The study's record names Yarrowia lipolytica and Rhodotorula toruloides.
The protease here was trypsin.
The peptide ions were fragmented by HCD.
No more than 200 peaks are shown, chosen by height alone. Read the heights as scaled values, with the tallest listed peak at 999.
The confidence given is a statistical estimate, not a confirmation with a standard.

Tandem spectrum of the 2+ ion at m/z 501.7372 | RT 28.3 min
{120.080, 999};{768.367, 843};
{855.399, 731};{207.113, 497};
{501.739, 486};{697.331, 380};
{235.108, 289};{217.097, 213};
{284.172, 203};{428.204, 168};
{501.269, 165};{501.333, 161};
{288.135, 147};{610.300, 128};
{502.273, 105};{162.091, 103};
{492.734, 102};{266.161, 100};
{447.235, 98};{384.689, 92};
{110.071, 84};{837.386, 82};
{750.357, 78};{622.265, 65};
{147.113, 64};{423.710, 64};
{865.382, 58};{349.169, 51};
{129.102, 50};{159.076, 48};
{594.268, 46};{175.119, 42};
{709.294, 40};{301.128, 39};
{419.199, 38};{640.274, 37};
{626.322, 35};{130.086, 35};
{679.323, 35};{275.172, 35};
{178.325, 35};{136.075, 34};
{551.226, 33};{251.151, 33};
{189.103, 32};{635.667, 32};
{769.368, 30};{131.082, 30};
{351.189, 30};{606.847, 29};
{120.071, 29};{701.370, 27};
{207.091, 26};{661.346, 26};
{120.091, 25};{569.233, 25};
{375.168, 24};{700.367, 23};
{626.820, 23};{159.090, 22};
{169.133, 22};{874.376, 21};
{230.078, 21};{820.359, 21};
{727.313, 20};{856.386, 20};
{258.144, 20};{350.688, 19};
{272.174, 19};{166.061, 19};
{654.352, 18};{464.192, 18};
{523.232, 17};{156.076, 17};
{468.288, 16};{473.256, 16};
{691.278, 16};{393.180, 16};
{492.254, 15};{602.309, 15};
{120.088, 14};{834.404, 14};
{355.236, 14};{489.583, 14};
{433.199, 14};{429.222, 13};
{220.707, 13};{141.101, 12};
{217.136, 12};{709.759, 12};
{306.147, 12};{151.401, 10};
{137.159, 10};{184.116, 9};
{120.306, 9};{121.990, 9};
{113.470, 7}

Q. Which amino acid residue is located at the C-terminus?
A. K, lysine.

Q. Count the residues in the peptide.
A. Number of residues: 8.

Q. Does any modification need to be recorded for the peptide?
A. No, none to report.

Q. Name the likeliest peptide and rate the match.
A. FSASYYHK
Conf.: very high

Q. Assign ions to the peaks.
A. imm H (110.071), imm F (120.080), y1-H2O (129.102), y1-NH3 (130.086), int(SA-CO) (131.082), imm Y (136.075), y1 (147.113), int(SA) (159.076), a2 (207.113), b2-H2O (217.097), b2 (235.108), y2-H2O (266.161), y2 (284.172), b3-H2O (288.135), int(YH) (301.128), b3 (306.147), y5^2 (349.169), b4-H2O (375.168), y6^2 (384.689), b4 (393.180), y7-H2O^2 (419.199), y7^2 (428.204), y3-H2O (429.222), y3 (447.235), int(YYH) (464.192), prec-H2O^2 (492.734), prec^2 (501.739), int(SYYH) (551.226), y4 (610.300), y5-H2O (679.323), y5 (697.331), y6-H2O (750.357), y6 (768.367), y6 13C (769.368), y7-H2O (837.386), y7 (855.399)

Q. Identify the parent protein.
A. Voltage-dependent ion-selective channel (Rt10032_c13g4990, A0A511KKS7, Rhodotorula toruloides), residues 205 to 212 (other genes whose proteins hold it: 2).

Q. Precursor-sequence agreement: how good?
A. Calculated m/z: 501.7376; error: -0.8 ppm.

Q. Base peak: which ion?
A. Peak m/z 120.080 -> imm F: the immonium ion of phenylalanine.